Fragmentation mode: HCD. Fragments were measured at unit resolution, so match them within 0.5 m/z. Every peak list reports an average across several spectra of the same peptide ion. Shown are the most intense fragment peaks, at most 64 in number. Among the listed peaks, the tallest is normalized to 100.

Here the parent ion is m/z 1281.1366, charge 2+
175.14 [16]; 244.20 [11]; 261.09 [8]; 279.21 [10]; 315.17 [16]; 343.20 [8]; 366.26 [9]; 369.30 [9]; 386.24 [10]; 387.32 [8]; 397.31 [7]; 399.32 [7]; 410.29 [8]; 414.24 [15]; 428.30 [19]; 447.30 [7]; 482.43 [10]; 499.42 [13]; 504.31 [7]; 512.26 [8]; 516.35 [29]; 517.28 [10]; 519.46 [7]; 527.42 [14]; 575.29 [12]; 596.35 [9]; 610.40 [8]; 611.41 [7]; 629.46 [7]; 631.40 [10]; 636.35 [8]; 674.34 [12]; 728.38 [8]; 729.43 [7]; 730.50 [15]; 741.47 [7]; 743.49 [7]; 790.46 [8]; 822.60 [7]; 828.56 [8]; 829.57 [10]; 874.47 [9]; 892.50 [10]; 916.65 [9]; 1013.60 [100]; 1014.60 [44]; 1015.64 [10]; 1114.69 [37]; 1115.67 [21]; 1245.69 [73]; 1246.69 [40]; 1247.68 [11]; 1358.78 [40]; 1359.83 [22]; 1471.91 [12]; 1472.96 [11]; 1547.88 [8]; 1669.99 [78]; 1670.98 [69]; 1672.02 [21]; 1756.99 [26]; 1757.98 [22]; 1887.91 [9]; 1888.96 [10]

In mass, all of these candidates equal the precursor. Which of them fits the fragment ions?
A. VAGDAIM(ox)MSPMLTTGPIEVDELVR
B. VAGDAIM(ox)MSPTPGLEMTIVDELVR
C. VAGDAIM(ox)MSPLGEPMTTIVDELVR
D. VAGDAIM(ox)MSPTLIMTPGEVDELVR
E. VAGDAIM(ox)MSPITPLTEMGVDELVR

D, i.e. VAGDAIM(ox)MSPTLIMTPGEVDELVR. Number of matched b and y ions: 13 for A, 14 for B, 13 for C, 19 for D and 14 for E.

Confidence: strong
Peak annotations:
1013.60	y9
1669.99	y15
1245.69	y11
1670.98	y15 13C
1014.60	y9 13C
1246.69	y11 13C
1358.78	y12
1114.69	y10
516.35	y4
1756.99	y16
1757.98	y16 13C
1359.83	y12 13C
1115.67	y10 13C
315.17	a4
175.14	y1
730.50	y6
414.24	b5
527.42	b6
499.42	a6 or y4-NH3
1471.91	y13
674.34	b7
1472.96	y13 13C
631.40	y5
892.50	b9
517.28	y4 13C
1888.96	y17 13C
386.24	a5
369.30	y3-H2O
874.47	b9-H2O
1887.91	y17
916.65	y8
387.32	y3
343.20	b4
397.31	b5-NH3